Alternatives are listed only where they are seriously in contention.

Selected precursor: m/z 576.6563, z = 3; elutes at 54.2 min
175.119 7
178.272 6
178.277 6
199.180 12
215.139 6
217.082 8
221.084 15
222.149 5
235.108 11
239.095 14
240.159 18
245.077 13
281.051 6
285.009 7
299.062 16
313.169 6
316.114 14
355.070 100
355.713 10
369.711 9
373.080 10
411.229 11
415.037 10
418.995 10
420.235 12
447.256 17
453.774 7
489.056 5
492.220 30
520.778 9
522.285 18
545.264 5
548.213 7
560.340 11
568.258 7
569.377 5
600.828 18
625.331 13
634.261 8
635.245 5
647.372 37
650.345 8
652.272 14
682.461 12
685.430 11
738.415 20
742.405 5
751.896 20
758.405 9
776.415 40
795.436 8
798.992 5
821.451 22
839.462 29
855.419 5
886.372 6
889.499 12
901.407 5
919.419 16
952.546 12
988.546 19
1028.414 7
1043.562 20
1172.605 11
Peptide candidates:
  PLREELTLESLSNVK | very strong
Modified residues: none; Error: +0.3 ppm; Explained intensity: 31%; Backbone bonds with an ion: 7 of 14; Neutral mass: 1726.947 Da
Fragment annotation: b3-H2O 2+ 175.119; b5 2+ 313.169; b6 2+ 369.711; b7-H2O 2+ 411.229; b7 2+ 420.235; y4 447.256; y5 560.340; b5 625.331; y6 647.372; b6 738.415; y7-H2O 758.405; y7 776.415; b7-H2O 821.451; b7 839.462; y8 889.499; b8 952.546

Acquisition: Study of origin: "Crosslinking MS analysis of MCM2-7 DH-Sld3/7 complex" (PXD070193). The specimen is from Saccharomyces cerevisiae. Crosslinking mass spectrometry was used to check the 3D organisation of the phosphorylated MCM2-7 double hexamer bound to Sld3-Sld7, especially the flexible Sld3/7 regions, in support of cryo-EM models. A single BS3-crosslinked preparation was digested and fractionated by size exclusion chromatography, and each fraction was analysed by LC-MS/MS, with some fractions injected twice. BS3-crosslinked complex, glycerol gradient purified, acetone precipitated, reduced, alkylated, LysC/trypsin digested, C18 StageTip desalted, Superdex 30 SEC fractionated; nanoLC-MS/MS on Orbitrap Fusion Lumos. Conditions of this sample: run type: fraction series; material: purified MCM2-7 double hexamer-Sld3/Sld7 protein complex; treatment: BS3 crosslinking; dose: 5 mM BS3; extract: tryptic peptides, size exclusion enriched crosslinked peptides; fraction: SEC fraction 10. Proteins were proteolysed with trypsin. Mass spectrometer used: Orbitrap Fusion Lumos.